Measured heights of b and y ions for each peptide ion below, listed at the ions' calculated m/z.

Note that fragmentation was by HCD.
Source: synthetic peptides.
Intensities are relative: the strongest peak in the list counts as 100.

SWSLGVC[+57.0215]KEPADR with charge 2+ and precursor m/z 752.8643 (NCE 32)
175.119[98] (y1); 274.119[46] (b2); 361.151[28] (b3); 458.236[84] (y4); 572.793[49] (y10^2+);
616.309[78] (y11^2+); 709.348[29] (y12^2+); 715.373[43] (y6); 875.404[100] (y7); 974.472[28] (y8);
1031.494[85] (y9); 1047.493[24] (b9); 1231.610[56] (y11); 1330.610[25] (b12)

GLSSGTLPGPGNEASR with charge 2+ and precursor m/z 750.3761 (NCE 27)
171.113[2] (b2); 175.119[1] (y1); 258.145[1] (b3); 262.151[1] (y2); 333.188[1] (y3);
345.177[1] (b4); 402.198[1] (b5); 442.715[8] (y9^2+); 462.231[1] (y4); 499.257[3] (y10^2+);
503.246[3] (b6); 576.274[1] (y5); 616.330[7] (b7); 621.807[1] (y13^2+); 633.295[1] (y6);
665.323[1] (y14^2+); 713.383[1] (b8); 730.348[4] (y7); 770.404[1] (b9); 787.369[5] (y8);
884.422[100] (y9); 997.506[7] (y10); 1098.554[3] (y11); 1155.575[3] (y12); 1167.564[1] (b13);
1238.601[1] (b14); 1242.607[2] (y13); 1329.639[1] (y14)

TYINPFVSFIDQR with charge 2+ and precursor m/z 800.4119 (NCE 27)
175.119[2] (y1); 265.118[73] (b2); 303.178[23] (y2); 378.202[20] (b3); 418.204[7] (y3);
492.245[15] (b4); 506.267[1] (y8^2+); 531.289[5] (y4); 554.793[32] (y9^2+); 589.298[2] (b5);
611.814[14] (y10^2+); 668.356[3] (y11^2+); 678.357[10] (y5); 736.366[2] (b6); 749.888[1] (y12^2+);
765.389[45] (y6); 835.435[3] (b7); 864.457[16] (y7); 922.467[1] (b8); 1011.526[10] (y8);
1069.535[1] (b9); 1108.579[100] (y9); 1182.619[1] (b10); 1222.621[36] (y10); 1297.646[1] (b11);
1335.706[11] (y11)

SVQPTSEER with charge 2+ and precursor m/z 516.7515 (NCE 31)
175.119[12] (y1); 187.108[22] (b2); 304.162[8] (y2); 311.146[2] (y5^2+); 315.166[12] (b3);
359.672[3] (y6^2+); 433.204[2] (y3); 520.236[9] (y4); 621.284[9] (y5); 718.337[100] (y6);
846.395[14] (y7)

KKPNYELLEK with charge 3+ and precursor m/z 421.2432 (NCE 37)
129.102[100] (b2^2+); 147.113[59] (y1); 251.665[1] (y4^2+); 257.197[9] (b2); 276.155[53] (y2);
354.250[2] (b3); 380.703[3] (b6^2+); 389.239[45] (y3); 397.718[2] (y6^2+); 437.245[1] (b7^2+);
468.293[4] (b4); 502.324[35] (y4); 503.266[4] (y8^2+); 558.308[1] (b9^2+); 631.356[17] (b5);
631.366[17] (y5); 760.399[7] (b6); 794.429[4] (y6); 873.483[4] (b7); 908.472[2] (y7);
1005.525[2] (y8)

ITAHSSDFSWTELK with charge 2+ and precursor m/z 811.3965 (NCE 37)
147.113[100] (y1); 215.139[24] (b2); 260.197[99] (y2); 389.239[28] (y3); 423.235[27] (b4);
490.287[61] (y4); 510.267[24] (b5); 668.812[20] (y11^2+); 676.366[18] (y5); 712.326[40] (b7);
763.398[23] (y6); 859.394[28] (b8); 910.467[22] (y7); 946.427[29] (b9); 1112.526[28] (y9);
1199.558[59] (y10)

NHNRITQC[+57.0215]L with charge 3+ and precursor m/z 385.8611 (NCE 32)
132.102[90] (y1); 252.109[88] (b2); 261.630[41] (b4^2+); 292.133[16] (y2); 318.172[32] (b5^2+);
368.696[100] (b6^2+); 432.725[81] (b7^2+); 522.253[26] (b4); 736.385[23] (b6); 864.443[23] (b7)

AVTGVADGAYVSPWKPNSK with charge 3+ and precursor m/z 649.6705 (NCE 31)
147.113[20] (y1); 171.113[87] (b2); 234.145[9] (y2); 272.160[20] (b3); 329.182[34] (b4);
348.188[5] (y3); 428.737[20] (y7^2+); 445.241[100] (y4); 472.253[17] (y8^2+); 521.788[7] (y9^2+);
573.336[18] (y5); 603.319[17] (y10^2+); 638.838[8] (y11^2+); 667.349[29] (y12^2+); 724.862[32] (y13^2+);
742.373[3] (b9); 751.886[8] (b15^2+); 759.415[14] (y6); 760.381[86] (y14^2+); 809.915[15] (y15^2+);
838.426[27] (y16^2+); 856.468[67] (y7); 888.949[48] (y17^2+); 943.500[67] (y8); 1042.568[29] (y9);
1205.631[22] (y10); 1276.668[3] (y11); 1333.690[9] (y12); 1448.717[8] (y13); 1519.754[4] (y14)

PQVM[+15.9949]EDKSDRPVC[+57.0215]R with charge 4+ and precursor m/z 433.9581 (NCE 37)
175.119[18] (y1); 226.119[44] (b2); 266.139[4] (y4^2+); 325.187[18] (b3); 335.150[9] (y2);
339.847[3] (y8^3+); 344.190[45] (y5^2+); 378.189[5] (y9^3+); 401.703[12] (y6^2+); 434.218[11] (y3);
445.219[100] (y7^2+); 470.215[3] (y11^3+); 472.222[6] (b4); 509.267[67] (y8^2+); 531.271[43] (y4);
566.780[41] (y9^2+); 601.265[3] (b5); 631.301[36] (y10^2+); 650.304[4] (b11^2+); 687.372[5] (y5);
704.819[9] (y11^2+)

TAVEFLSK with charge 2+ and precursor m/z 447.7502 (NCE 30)
147.113[4] (y1); 173.092[63] (b2); 234.145[24] (y2); 272.160[4] (b3); 347.229[12] (y3);
361.708[4] (y6^2+); 397.226[1] (y7^2+); 401.203[1] (b4); 494.297[30] (y4); 548.271[1] (b5);
623.340[45] (y5); 722.408[100] (y6); 793.445[23] (y7)

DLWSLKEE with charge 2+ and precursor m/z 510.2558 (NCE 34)
148.060[35] (y1); 229.118[35] (b2); 277.103[6] (y2); 396.200[18] (y6^2+); 405.198[75] (y3);
415.198[9] (b3); 452.742[1] (y7^2+); 502.230[6] (b4); 518.282[39] (y4); 605.314[100] (y5);
615.314[4] (b5); 791.393[79] (y6); 872.451[4] (b7); 904.477[1] (y7)

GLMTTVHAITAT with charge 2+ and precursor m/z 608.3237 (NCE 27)
120.066[100] (y1); 171.113[36] (b2); 191.103[41] (y2); 302.153[22] (b3); 548.795[29] (b11^2+);
613.330[16] (y6); 712.399[13] (y7); 740.376[21] (b7); 811.413[50] (b8); 813.446[15] (y8);
914.494[61] (y9); 924.497[84] (b9); 1025.545[60] (b10); 1045.535[26] (y10); 1096.582[38] (b11)